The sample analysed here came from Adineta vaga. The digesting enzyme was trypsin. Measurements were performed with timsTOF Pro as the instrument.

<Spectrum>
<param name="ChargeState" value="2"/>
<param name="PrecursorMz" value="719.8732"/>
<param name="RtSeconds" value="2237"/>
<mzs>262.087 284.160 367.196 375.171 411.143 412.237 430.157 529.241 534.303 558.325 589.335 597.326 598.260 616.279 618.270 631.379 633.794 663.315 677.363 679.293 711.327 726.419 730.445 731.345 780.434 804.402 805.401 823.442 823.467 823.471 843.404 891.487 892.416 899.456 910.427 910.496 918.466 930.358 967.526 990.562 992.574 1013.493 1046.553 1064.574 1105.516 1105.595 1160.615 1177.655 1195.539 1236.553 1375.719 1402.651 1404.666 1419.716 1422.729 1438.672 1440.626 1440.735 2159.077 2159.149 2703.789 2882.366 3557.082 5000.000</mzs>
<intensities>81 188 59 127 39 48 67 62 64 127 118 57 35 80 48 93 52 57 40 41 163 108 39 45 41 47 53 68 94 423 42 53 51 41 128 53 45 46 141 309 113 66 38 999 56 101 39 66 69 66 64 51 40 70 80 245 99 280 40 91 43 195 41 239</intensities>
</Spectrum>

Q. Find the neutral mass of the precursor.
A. (m/z − 1.00728) × 2 = 1437.732 Da.

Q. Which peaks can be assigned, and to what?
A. b2 (262.087); b3 (375.171); y8²⁺ (412.237); b5 (529.241); y5 (558.325); y12²⁺ (589.335); b6-H2O (598.260); b6 (616.279); y7 (726.419); y8 (823.467); y9 (910.496); y10 (967.526); y11-H2O (1046.553); y11 (1064.574); y12-NH3 (1160.615); y12 (1177.655)

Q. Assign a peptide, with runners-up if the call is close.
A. {"TC[+57.0215]LPGSPPAPSNIK": "99%"}

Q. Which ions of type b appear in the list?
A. b2, b3, b5 and b6.

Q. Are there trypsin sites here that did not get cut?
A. Missed sites: 0.